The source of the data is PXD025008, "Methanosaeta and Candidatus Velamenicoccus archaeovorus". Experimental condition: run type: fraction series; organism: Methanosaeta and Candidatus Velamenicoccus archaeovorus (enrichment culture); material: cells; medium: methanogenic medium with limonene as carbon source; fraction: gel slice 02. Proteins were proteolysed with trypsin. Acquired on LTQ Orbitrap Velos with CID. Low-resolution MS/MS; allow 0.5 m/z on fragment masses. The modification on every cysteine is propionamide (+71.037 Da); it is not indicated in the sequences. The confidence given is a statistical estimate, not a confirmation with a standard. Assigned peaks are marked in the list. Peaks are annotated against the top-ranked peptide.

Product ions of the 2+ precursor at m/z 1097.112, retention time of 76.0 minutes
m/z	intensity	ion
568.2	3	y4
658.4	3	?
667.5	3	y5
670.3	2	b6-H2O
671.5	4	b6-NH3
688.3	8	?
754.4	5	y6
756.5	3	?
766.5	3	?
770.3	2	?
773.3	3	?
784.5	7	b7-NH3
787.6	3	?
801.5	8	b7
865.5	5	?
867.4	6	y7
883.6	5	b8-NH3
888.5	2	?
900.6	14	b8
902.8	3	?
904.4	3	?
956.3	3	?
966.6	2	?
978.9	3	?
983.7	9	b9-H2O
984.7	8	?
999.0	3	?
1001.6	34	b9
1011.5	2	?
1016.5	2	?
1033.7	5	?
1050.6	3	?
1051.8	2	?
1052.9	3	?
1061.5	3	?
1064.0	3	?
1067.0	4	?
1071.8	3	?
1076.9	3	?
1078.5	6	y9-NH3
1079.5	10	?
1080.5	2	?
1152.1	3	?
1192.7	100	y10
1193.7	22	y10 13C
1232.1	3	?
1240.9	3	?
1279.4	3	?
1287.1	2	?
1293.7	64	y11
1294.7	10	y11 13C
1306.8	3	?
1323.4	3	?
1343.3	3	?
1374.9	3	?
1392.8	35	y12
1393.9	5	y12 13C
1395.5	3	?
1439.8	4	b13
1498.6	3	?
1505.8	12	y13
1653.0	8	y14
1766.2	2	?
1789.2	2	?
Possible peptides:
1. SNLILFIVTPDILSVYETR | 0.99
Calculated monoisotopic mass: 2192.2093 Da | Share of listed intensity explained: 72% | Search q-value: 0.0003 | Precursor neutral mass: 2192.209 Da | Order not fixed by the main ion series: S1-L5, P10-I12, Y16-R19